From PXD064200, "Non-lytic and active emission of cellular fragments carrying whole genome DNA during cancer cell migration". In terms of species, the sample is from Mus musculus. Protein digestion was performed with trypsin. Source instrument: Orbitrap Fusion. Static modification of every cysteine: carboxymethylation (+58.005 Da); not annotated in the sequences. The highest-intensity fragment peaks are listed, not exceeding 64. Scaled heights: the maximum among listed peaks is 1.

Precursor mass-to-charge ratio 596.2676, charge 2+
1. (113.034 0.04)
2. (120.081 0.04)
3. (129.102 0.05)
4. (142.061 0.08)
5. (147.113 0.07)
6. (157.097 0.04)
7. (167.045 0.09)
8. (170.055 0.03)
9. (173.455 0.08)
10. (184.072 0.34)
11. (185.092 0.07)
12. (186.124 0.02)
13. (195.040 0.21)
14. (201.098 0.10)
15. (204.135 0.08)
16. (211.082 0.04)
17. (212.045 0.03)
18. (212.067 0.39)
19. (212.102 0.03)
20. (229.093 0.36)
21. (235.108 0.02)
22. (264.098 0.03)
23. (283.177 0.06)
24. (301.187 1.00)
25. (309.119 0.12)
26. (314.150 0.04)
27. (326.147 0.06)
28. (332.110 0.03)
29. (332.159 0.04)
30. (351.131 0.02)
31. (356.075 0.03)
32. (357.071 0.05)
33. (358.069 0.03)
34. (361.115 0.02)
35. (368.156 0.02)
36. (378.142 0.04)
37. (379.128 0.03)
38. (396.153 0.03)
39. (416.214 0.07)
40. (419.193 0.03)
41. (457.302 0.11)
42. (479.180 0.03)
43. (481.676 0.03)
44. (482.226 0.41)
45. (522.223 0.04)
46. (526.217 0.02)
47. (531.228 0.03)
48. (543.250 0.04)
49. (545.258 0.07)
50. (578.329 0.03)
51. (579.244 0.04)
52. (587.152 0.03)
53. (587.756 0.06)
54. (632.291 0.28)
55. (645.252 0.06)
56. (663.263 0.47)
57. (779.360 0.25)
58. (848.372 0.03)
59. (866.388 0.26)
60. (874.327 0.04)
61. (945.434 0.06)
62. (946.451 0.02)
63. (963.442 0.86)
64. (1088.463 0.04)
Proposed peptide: NNPSFSEDPGK
ID confidence: confident, 99%
Not ruled out: n/a
Formula: C50H74N14O20 | Calculated mass: 1190.5204 Da | Explained intensity: 77% | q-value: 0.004 | Order not shown by the fragments: none
Assigned peaks: 147.113 is y1, 204.135 is y2, 301.187 is y3, 416.214 is y4, 545.258 is y5, 632.291 is y6, 779.360 is y7, 866.388 is y8, 963.442 is y9, 482.226 is y9 2+, 229.093 is b2, 326.147 is b3, 129.102 is y1-H2O, 186.124 is y2-H2O, 283.177 is y3-H2O, 848.372 is y8-H2O, 945.434 is y9-H2O, 211.082 is b2-H2O, 212.067 is b2-NH3, 309.119 is b3-NH3, 396.153 is b4-NH3, 874.327 is b8-NH3, 201.098 is a2, 587.756 is parent-NH3 2+, 157.097 is PS-CO internal, 185.092 is PS internal, 212.102 is NP internal, 235.108 is SF internal, 314.150 is PSF-H2O internal, 332.110 is SED internal, 332.159 is PSF internal, 419.193 is PSFS internal, 479.180 is FSED internal, 663.263 is PSFSED internal, 120.081 is imm(F)